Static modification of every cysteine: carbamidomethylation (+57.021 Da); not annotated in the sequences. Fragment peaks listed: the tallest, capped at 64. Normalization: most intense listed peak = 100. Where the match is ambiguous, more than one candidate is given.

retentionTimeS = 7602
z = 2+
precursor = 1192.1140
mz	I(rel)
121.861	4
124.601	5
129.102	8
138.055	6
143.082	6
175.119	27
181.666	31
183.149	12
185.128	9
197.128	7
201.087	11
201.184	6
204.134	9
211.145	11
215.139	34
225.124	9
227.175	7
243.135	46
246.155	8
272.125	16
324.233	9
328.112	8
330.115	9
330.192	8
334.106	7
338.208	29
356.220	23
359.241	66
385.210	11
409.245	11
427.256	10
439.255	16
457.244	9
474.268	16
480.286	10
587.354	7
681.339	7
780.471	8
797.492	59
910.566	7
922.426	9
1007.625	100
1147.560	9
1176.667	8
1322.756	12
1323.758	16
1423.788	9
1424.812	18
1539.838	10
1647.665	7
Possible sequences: {"ELLAAESMDTEWPLPLLDLAR": "99%"}
PTMs: none
Calculated mass: 2382.2141 Da
Intensity explained: 79%
Bond coverage: 13 of 20
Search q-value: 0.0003
From protein: Uncharacterized protein (Rv0613c, I6Y897)
Residues: 386-406
Taxon: Mycobacterium tuberculosis
Order not fixed by the main ion series: E1-L2, A5-D9, E11-W12, P15-L16
Marked peaks: internal AA = 143.082 | y1 = 175.119 | internal PL-CO = 183.149 | internal LA = 185.128 | internal AE = 201.087 | internal PL = 211.145 | a2 = 215.139 | b2-H2O = 225.124 | internal LL = 227.175 | b2 = 243.135 | y2 = 246.155 | internal AAE = 272.125 | internal SMD = 334.106 | b3-H2O = 338.208 | b3 = 356.220 | y3 = 359.241 | internal LAAE = 385.210 | b4-H2O = 409.245 | b4 = 427.256 | internal PLLD = 439.255 | y4-NH3 = 457.244 | y4 = 474.268 | b5-H2O = 480.286 | y5 = 587.354 | y7-NH3 = 780.471 | y7 = 797.492 | y8 = 910.566 | y9 = 1007.625 | y10-NH3 = 1176.667 | y11 = 1322.756 | y11 13C = 1323.758 | y12 = 1423.788

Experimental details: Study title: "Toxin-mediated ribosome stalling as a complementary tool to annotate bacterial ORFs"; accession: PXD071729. Sampled organism(s): Mycobacterium tuberculosis H37Rv. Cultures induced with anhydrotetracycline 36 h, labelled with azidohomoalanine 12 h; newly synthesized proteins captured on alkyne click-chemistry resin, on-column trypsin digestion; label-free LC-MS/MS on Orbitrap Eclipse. The protease used was trypsin. Spectrometer: Orbitrap Eclipse.